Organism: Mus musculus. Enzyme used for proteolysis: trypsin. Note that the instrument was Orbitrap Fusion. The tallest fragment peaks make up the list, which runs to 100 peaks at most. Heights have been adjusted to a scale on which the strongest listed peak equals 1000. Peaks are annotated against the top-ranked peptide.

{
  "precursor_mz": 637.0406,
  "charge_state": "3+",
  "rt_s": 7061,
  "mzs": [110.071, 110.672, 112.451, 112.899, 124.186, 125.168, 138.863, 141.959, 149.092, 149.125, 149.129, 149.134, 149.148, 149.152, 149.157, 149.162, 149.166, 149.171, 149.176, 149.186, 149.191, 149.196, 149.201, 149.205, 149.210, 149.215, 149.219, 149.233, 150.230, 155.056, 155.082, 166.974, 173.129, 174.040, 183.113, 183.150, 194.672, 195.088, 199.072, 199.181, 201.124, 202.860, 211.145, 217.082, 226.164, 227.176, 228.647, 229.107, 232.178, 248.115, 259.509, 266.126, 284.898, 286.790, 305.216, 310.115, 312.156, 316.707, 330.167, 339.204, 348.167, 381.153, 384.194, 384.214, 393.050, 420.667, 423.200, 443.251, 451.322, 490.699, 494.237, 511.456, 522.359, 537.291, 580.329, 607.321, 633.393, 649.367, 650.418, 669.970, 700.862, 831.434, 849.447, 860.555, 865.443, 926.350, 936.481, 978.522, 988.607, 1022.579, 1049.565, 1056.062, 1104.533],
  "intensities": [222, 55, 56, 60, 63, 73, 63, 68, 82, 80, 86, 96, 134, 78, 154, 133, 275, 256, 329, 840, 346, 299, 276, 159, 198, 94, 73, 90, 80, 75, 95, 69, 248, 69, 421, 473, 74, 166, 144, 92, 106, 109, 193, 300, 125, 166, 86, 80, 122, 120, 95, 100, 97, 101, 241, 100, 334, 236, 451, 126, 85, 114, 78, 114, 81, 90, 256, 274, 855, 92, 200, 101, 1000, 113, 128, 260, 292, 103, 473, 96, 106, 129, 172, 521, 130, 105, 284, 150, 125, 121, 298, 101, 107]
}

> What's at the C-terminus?
Lysine (K).

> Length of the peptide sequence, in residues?
Number of residues: 15.

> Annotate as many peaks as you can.
y1 +K(tmtpro) 451.322, y1^2 226.164, y2 +A 522.359, y3 +Q 650.418, y5 +PI 860.555, y7 +GA 988.607, b2 +IS 201.124, b3 +E 330.167, b4 +I 443.251, b9 978.522, b10 +A 1049.565, y3-NH3 633.393, b2-H2O 183.113, b3-H2O 312.156, a2 173.129, internal HGA 266.126, internal DHG 310.115, internal PIQ 339.204, internal DHGA 381.153, internal LDHG 423.200, immonium H 110.071, tag ion 305.216

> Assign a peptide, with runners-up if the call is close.
* ISEILLDHGAPIQAK(tmtpro) (prob. 0.99)